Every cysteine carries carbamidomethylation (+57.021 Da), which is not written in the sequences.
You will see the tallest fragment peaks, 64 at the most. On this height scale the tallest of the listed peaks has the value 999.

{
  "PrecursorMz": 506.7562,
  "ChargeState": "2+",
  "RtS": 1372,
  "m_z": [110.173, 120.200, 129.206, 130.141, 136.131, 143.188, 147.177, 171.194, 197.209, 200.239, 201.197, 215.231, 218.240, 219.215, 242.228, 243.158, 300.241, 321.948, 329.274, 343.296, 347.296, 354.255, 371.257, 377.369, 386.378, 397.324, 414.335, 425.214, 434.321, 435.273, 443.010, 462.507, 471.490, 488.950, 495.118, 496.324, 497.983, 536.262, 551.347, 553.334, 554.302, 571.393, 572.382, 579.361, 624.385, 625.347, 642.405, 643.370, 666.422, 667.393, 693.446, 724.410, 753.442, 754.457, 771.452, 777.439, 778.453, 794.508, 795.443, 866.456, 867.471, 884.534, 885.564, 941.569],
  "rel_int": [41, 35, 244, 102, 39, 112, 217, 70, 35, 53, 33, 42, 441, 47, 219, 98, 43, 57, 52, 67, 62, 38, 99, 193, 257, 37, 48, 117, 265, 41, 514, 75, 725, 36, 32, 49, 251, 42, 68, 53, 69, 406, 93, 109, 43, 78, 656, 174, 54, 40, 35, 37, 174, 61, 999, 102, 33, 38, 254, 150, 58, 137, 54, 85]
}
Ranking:
#1 AGIEAHSEAK [60%]
#2 none of these [40%]
Precursor neutral mass: 1011.498 Da
What each peak is: no ion series assigned

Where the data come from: Spectra were acquired by HCD fragmentation. The peptides are synthetic standards.